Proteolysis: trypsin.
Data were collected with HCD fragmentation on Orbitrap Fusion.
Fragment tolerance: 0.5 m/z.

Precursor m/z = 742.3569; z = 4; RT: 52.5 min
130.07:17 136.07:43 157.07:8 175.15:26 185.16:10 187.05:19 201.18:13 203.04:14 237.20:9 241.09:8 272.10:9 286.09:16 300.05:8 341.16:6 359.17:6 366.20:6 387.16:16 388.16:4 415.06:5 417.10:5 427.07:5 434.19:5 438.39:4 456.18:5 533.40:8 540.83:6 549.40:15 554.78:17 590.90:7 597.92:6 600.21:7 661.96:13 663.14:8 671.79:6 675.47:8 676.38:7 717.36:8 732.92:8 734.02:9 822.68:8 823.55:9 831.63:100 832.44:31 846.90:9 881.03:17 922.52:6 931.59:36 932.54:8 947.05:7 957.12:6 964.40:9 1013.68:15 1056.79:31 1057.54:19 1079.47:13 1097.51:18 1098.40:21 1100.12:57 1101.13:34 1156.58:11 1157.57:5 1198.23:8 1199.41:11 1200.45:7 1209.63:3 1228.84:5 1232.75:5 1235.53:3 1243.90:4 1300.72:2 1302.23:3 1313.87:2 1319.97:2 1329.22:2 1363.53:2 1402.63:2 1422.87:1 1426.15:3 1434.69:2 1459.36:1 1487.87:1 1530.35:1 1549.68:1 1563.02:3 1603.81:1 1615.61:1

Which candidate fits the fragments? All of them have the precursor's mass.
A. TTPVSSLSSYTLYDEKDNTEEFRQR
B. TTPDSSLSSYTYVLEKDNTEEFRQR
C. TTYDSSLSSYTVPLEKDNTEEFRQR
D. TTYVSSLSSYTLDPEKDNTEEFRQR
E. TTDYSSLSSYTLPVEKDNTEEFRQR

The answer is C. Tally of matched b and y ions: 9 for A, 14 for B, 20 for C, 11 for D and 16 for E.

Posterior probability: 99%
What each peak is: 136.07 (immonium Y), 157.07 (y1-H2O), 175.15 (y1), 185.16 (b2-H2O), 203.04 (b2), 286.09 (y2-NH3), 366.20 (b3), 554.78 (y13+++), 597.92 (y9++), 661.96 (y10++), 717.36 (y5-H2O), 734.02 (y18+++), 831.63 (y13++), 881.03 (y14++), 931.59 (y15++), 1056.79 (y17++), 1079.47 (y8), 1100.12 (y18++), 1156.58 (y19++), 1243.90 (y21++), 1402.63 (b13), 1434.69 (y11-NH3)